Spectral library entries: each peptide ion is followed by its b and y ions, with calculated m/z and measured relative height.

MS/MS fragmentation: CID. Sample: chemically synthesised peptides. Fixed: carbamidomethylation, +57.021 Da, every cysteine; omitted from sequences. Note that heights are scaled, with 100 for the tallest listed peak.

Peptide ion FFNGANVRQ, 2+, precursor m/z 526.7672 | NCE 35
[147.076] 1 [y1]
[294.167] 6 [y5++]
[295.144] 38 [b2]
[303.178] 25 [y2]
[379.699] 12 [y7++]
[402.246] 13 [y3]
[409.187] 15 [b3]
[453.233] 38 [y8++]
[453.733] 38 [b8++]
[466.208] 8 [b4]
[516.289] 26 [y4]
[537.246] 1 [b5]
[587.326] 14 [y5]
[644.347] 41 [y6]
[651.289] 6 [b6]
[750.357] 8 [b7]
[758.390] 100 [y7]
[905.459] 14 [y8]
[906.458] 29 [b8]

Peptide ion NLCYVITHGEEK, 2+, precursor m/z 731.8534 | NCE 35
[228.134] 4 [b2]
[276.155] 12 [y2]
[388.165] 23 [b3]
[405.198] 2 [y3]
[407.209] 1 [y7++]
[456.743] 2 [y8++]
[462.219] 27 [y4]
[501.247] 1 [b8++]
[529.758] 1 [b9++]
[538.275] 4 [y9++]
[551.228] 10 [b4]
[599.278] 32 [y5]
[618.290] 100 [y10++]
[650.297] 27 [b5]
[658.801] 2 [b11++]
[674.832] 21 [y11++]
[700.326] 69 [y6]
[763.381] 8 [b6]
[813.410] 82 [y7]
[864.428] 6 [b7]
[912.479] 67 [y8]
[1001.487] 14 [b8]
[1058.509] 6 [b9]
[1075.542] 73 [y9]
[1187.551] 42 [b10]
[1235.573] 63 [y10]
[1316.594] 13 [b11]

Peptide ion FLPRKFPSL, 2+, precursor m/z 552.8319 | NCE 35
[219.134] 5 [y2]
[261.160] 12 [b2]
[296.179] 1 [y5++]
[316.187] 30 [y3]
[321.708] 1 [b5++]
[358.213] 1 [b3]
[374.229] 1 [y6++]
[395.242] 2 [b6++]
[422.756] 100 [y7++]
[443.769] 4 [b7++]
[463.255] 12 [y4]
[479.298] 10 [y8++]
[487.285] 15 [b8++]
[514.314] 3 [b4]
[591.350] 3 [y5]
[642.409] 20 [b5]
[747.451] 2 [y6]
[789.477] 54 [b6]
[844.504] 83 [y7]
[886.530] 1 [b7]
[957.588] 1 [y8]
[973.562] 1 [b8]

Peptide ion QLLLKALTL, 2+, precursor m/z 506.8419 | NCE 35
[233.150] 61 [y2]
[242.150] 22 [b2]
[329.729] 1 [y6++]
[346.234] 5 [y3]
[355.234] 22 [b3]
[386.271] 22 [y7++]
[417.271] 10 [y4]
[441.295] 18 [b8++]
[442.813] 2 [y8++]
[468.318] 8 [b4]
[545.366] 100 [y5]
[596.413] 2 [b5]
[658.450] 53 [y6]
[667.450] 1 [b6]
[771.534] 57 [y7]
[780.534] 15 [b7]
[881.582] 6 [b8]
[884.618] 2 [y8]

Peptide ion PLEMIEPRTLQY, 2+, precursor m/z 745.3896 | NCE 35
[211.144] 2 [b2]
[310.140] 2 [y2]
[340.187] 26 [b3]
[389.216] 1 [y6++]
[423.224] 1 [y3]
[453.738] 3 [y7++]
[471.227] 33 [b4]
[483.758] 1 [b8++]
[510.280] 1 [y8++]
[524.271] 1 [y4]
[534.281] 3 [b9++]
[584.311] 24 [b5]
[590.823] 3 [b10++]
[654.853] 53 [b11++]
[680.373] 4 [y5]
[696.863] 1 [y11++]
[713.354] 36 [b6]
[777.425] 100 [y6]
[810.407] 2 [b7]
[906.468] 70 [y7]
[966.508] 3 [b8]
[1019.552] 35 [y8]
[1067.555] 2 [b9]
[1150.593] 22 [y9]
[1180.639] 15 [b10]
[1279.635] 25 [y10]
[1308.698] 2 [b11]
[1392.719] 2 [y11]

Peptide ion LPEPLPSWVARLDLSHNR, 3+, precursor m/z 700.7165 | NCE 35
[211.144] 2 [b2]
[257.130] 1 [y4++]
[289.162] 1 [y2]
[313.672] 1 [y5++]
[340.187] 7 [b3]
[371.186] 1 [y6++]
[426.221] 1 [y3]
[437.239] 1 [b4]
[505.778] 1 [y8++]
[513.253] 2 [y4]
[541.297] 3 [y9++]
[550.324] 2 [b5]
[623.851] 1 [b11++]
[626.337] 7 [y5]
[647.376] 1 [b6]
[680.393] 3 [b12++]
[727.387] 1 [y12++]
[734.408] 1 [b7]
[737.906] 4 [b13++]
[741.364] 1 [y6]
[775.913] 23 [y13++]
[794.448] 1 [b14++]
[832.455] 3 [y14++]
[854.448] 1 [y7]
[880.981] 100 [y15++]
[906.494] 1 [b16++]
[920.488] 3 [b8]
[945.503] 29 [y16++]
[963.515] 1 [b17++]
[994.029] 6 [y17++]
[1010.549] 1 [y8]
[1019.556] 1 [b9]
[1081.586] 1 [y9]
[1090.593] 1 [b10]
[1246.694] 1 [b11]
[1359.778] 1 [b12]
[1366.734] 1 [y11]
[1453.766] 1 [y12]
[1474.805] 1 [b13]
[1587.889] 1 [b14]
[1674.921] 1 [b15]

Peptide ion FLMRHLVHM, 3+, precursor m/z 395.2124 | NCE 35
[144.062] 1 [y2++]
[150.058] 5 [y1]
[250.138] 1 [y4++]
[261.160] 6 [b2]
[274.654] 1 [b4++]
[287.117] 7 [y2]
[318.668] 1 [y5++]
[343.184] 9 [b5++]
[386.186] 8 [y3]
[399.726] 2 [b6++]
[449.260] 2 [b7++]
[462.239] 100 [y7++]
[499.270] 5 [y4]
[517.789] 24 [b8++]
[518.781] 51 [y8++]
[548.301] 1 [b4]
[636.329] 1 [y5]
[685.360] 2 [b5]
[792.430] 1 [y6]
[798.444] 1 [b6]
[897.513] 5 [b7]
[923.470] 1 [y7]

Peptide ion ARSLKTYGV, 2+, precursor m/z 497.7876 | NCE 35
[175.108] 4 [y2]
[214.634] 1 [b4++]
[228.146] 6 [b2]
[278.682] 1 [b5++]
[284.160] 1 [y5++]
[315.178] 4 [b3]
[329.206] 5 [b6++]
[338.171] 15 [y3]
[340.703] 1 [y6++]
[384.219] 3 [y7++]
[410.737] 44 [b7++]
[428.262] 19 [b4]
[439.219] 100 [y4]
[439.248] 100 [b8++]
[462.269] 1 [y8++]
[556.357] 75 [b5]
[567.314] 5 [y5]
[657.404] 21 [b6]
[680.398] 3 [y6]
[767.430] 9 [y7]
[820.468] 10 [b7]
[877.489] 2 [b8]
[923.531] 1 [y8]

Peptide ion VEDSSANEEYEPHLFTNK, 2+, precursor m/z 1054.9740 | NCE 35
[344.145] 1 [b3]
[362.203] 5 [y3]
[431.177] 1 [b4]
[509.272] 19 [y4]
[518.209] 1 [b5]
[589.246] 2 [b6]
[622.356] 9 [y5]
[639.312] 1 [y10++]
[703.289] 3 [b7]
[744.300] 1 [b13++]
[759.415] 6 [y6]
[760.854] 4 [y12++]
[796.373] 3 [y13++]
[832.332] 6 [b8]
[839.889] 13 [y14++]
[856.468] 100 [y7]
[883.405] 28 [y15++]
[924.900] 1 [b16++]
[940.919] 29 [y16++]
[961.375] 6 [b9]
[981.921] 5 [b17++]
[985.510] 27 [y8]
[1124.438] 7 [b10]
[1148.573] 28 [y9]
[1253.480] 22 [b11]
[1277.616] 25 [y10]
[1350.533] 1 [b12]
[1406.659] 14 [y11]
[1487.592] 9 [b13]
[1520.702] 20 [y12]
[1591.739] 7 [y13]
[1600.676] 25 [b14]
[1678.771] 3 [y14]
[1747.745] 13 [b15]
[1765.803] 1 [y15]
[1848.792] 2 [b16]
[1880.830] 1 [y16]
[1962.835] 1 [b17]

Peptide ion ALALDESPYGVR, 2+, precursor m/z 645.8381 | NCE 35
[185.128] 5 [b2]
[256.166] 28 [b3]
[274.187] 3 [y2]
[331.209] 8 [y3]
[339.682] 1 [y6++]
[369.250] 15 [b4]
[404.203] 1 [y7++]
[461.717] 1 [y8++]
[484.277] 18 [b5]
[494.272] 4 [y4]
[518.259] 8 [y9++]
[553.777] 47 [y10++]
[591.325] 65 [y5]
[610.320] 4 [y11++]
[613.319] 26 [b6]
[678.357] 68 [y6]
[700.351] 25 [b7]
[797.404] 1 [b8]
[807.400] 45 [y7]
[922.427] 100 [y8]
[960.467] 7 [b9]
[1017.489] 5 [b10]
[1035.510] 33 [y9]
[1106.548] 27 [y10]
[1116.557] 13 [b11]
[1219.632] 1 [y11]

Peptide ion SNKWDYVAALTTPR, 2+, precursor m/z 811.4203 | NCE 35
[272.172] 8 [y2]
[330.177] 11 [b3]
[365.216] 1 [y7++]
[373.219] 14 [y3]
[447.211] 1 [b7++]
[474.267] 29 [y4]
[496.282] 1 [y9++]
[516.257] 33 [b4]
[518.248] 1 [b9++]
[574.790] 1 [b10++]
[587.351] 41 [y5]
[625.314] 1 [b11++]
[631.283] 28 [b5]
[658.388] 47 [y6]
[710.883] 67 [y12++]
[724.364] 2 [b13++]
[729.425] 87 [y7]
[767.904] 5 [y13++]
[794.347] 39 [b6]
[828.494] 55 [y8]
[893.415] 43 [b7]
[964.452] 23 [b8]
[991.557] 63 [y9]
[1035.489] 25 [b9]
[1106.584] 100 [y10]
[1148.573] 25 [b10]
[1249.621] 18 [b11]
[1292.663] 98 [y11]
[1350.669] 8 [b12]
[1420.758] 2 [y12]
[1447.722] 1 [b13]

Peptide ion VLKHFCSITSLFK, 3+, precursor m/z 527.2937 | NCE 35
[171.131] 1 [b3++]
[204.136] 1 [y3++]
[213.160] 7 [b2]
[294.181] 5 [y2]
[298.176] 2 [y5++]
[313.195] 2 [b5++]
[341.255] 2 [b3]
[393.210] 7 [b6++]
[398.234] 2 [y7++]
[407.265] 3 [y3]
[436.726] 16 [b7++]
[478.250] 12 [y8++]
[478.314] 12 [b4]
[493.268] 10 [b8++]
[494.297] 24 [y4]
[543.792] 3 [b9++]
[551.784] 8 [y9++]
[587.308] 3 [b10++]
[595.345] 37 [y5]
[620.313] 41 [y10++]
[625.382] 6 [b5]
[643.850] 8 [b11++]
[684.361] 100 [y11++]
[708.429] 14 [y6]
[717.384] 9 [b12++]
[740.903] 54 [y12++]
[785.413] 3 [b6]
[795.461] 22 [y7]
[872.445] 1 [b7]
[955.492] 5 [y8]
[985.529] 1 [b8]
[1086.576] 1 [b9]
[1102.560] 4 [y9]
[1173.609] 1 [b10]
[1239.619] 1 [y10]
[1286.693] 1 [b11]